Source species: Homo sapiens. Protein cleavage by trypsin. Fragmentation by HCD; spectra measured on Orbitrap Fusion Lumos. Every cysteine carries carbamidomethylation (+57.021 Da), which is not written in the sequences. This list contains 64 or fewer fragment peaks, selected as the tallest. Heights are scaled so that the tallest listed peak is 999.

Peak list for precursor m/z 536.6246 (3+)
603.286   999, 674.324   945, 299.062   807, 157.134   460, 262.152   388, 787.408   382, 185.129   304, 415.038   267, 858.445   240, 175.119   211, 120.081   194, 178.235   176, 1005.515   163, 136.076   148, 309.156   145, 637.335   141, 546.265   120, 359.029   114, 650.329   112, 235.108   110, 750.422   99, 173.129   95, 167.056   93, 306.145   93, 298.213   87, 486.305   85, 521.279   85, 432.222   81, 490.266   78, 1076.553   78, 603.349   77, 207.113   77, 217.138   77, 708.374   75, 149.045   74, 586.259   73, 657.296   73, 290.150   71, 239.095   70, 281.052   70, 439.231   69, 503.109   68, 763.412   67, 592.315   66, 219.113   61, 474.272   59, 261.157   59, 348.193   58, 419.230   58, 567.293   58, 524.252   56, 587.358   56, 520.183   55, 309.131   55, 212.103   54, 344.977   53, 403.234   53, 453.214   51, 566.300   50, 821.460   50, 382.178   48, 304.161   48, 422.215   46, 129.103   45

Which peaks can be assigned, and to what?
  175.119 y1
  304.161 y2
  432.222 y3
  546.265 y4
  603.286 y5
  674.324 y6
  787.408 y7
  858.445 y8
  1005.515 y9
  1076.553 y10
  185.129 b2
  298.213 b3
  603.349 b6
  750.422 b7
  821.460 b8
  586.259 y5-NH3
  657.296 y6-NH3
  157.134 a2
  207.113 int(AY-CO)
  219.113 int(AF)
  235.108 int(AY)
  290.150 int(AFA)
  306.145 int(AYA)
  348.193 int(LAY)
  382.178 int(YAF)
  403.234 int(AFAL)
  419.230 int(LAYA)
  453.214 int(AYAF)
  120.081 imm(F)
  136.076 imm(Y)

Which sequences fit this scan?
ALLAYAFALAGNQER, probability 99%

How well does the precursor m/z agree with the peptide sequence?
m/z calculated: 536.6229. Resulting error: +3.2 ppm.

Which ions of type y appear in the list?
y1, y2, y3, y4, y5, y6, y7, y8, y9 and y10.